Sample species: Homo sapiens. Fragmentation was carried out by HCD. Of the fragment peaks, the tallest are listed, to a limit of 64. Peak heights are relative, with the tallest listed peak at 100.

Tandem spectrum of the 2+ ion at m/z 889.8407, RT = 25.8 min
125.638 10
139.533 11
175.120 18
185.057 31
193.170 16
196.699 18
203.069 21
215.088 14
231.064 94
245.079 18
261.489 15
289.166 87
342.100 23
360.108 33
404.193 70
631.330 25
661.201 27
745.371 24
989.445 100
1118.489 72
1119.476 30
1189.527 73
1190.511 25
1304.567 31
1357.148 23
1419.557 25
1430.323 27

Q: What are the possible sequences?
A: DDEDDAEDENNIDNR, probability 99%

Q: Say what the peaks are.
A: 175.120 is y1; 203.069 is a2; 231.064 is b2; 245.079 is internal DE; 289.166 is y2; 342.100 is b3-18; 360.108 is b3; 404.193 is y3; 631.330 is y5; 661.201 is b6; 745.371 is y6; 989.445 is y8; 1118.489 is y9; 1189.527 is y10; 1304.567 is y11; 1419.557 is y12

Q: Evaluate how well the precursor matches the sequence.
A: The expected m/z is 889.8328, making the error +8.9 ppm.

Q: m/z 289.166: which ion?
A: For m/z 289.166, the assignment is y2: the last 2 residues (NR), charge 1+.

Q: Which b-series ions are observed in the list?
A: b2, b3 and b6.

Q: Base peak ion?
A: The peak at m/z 989.445 is assigned to y8, which represents the last 8 residues (DENNIDNR), charge 1+.